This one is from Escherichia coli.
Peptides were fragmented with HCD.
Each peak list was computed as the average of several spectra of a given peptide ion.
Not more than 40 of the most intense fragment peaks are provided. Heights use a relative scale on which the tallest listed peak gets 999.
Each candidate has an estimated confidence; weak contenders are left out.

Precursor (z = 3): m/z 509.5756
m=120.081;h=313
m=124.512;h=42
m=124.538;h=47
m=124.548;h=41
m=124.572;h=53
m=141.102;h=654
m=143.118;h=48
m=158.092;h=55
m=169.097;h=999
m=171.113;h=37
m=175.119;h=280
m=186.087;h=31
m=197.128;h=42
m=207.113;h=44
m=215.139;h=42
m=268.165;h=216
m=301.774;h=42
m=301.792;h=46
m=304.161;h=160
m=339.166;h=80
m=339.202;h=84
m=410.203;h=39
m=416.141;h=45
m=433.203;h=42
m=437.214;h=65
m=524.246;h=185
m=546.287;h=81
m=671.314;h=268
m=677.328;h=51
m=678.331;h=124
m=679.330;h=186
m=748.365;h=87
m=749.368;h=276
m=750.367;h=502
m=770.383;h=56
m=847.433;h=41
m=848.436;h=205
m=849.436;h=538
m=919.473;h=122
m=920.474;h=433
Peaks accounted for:
- y1, 175.119
- y3, 437.214
- y4, 524.246
- y5, 671.314
- y6, 770.383
- y1-NH3, 158.092
- b3-H2O, 339.166
- b4-H2O, 410.203
- a2, 215.139
- internal-NADD, 416.141
- F immonium, 120.081
Hits:
#1 ELNADDVVFSFDR, 0.90
Chemical formula: C67H99N17O24; Theoretical neutral mass: 1525.7049 Da; Share of listed intensity explained: 21%; Stretches of unproven order: E1-V7, F11-D12